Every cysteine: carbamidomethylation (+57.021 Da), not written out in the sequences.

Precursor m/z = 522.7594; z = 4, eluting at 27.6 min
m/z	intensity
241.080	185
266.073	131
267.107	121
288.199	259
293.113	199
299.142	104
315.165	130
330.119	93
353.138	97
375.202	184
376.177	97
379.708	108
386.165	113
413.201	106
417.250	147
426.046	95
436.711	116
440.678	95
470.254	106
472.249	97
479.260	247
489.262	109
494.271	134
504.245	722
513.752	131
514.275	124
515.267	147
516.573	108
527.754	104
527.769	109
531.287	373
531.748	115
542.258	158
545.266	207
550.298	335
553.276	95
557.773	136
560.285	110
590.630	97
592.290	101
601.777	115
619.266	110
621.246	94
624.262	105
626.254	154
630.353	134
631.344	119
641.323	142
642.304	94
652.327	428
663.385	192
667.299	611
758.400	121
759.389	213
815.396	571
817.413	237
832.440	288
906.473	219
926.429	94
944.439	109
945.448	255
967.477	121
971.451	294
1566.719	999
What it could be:
#1 KGTKPEEDVSEEEVNEIR (probable)
Modifications: none
Monoisotopic mass: 2087.0019 Da
Bonds covered: 5 of 17
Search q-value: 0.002
Source protein: DinB-like domain-containing protein (Fjoh_0739, A5FM01)
Location: 73-90
Organism: Flavobacterium johnsoniae
Order not fixed by the main ion series: K1-E12, I17-R18
What each peak is: 288.199 is y(2); 417.250 is y(3); 527.754 is b(10)-NH3^2+; 531.287 is y(4); 630.353 is y(5); 759.389 is y(6); 967.477 is b(9)-NH3; 971.451 is y(17)-H2O^2+

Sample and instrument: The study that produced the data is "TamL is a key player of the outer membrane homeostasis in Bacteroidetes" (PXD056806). The sample under study is from Flavobacterium johnsoniae. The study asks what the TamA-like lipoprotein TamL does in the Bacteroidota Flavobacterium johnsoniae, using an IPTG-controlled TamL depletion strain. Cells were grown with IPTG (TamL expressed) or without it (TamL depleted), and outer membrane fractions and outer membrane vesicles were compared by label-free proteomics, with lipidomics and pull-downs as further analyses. Sample conditions: medium: CYE medium. The peptides come from proteins digested with trypsin. The experiment used timsTOF Pro as its mass spectrometer.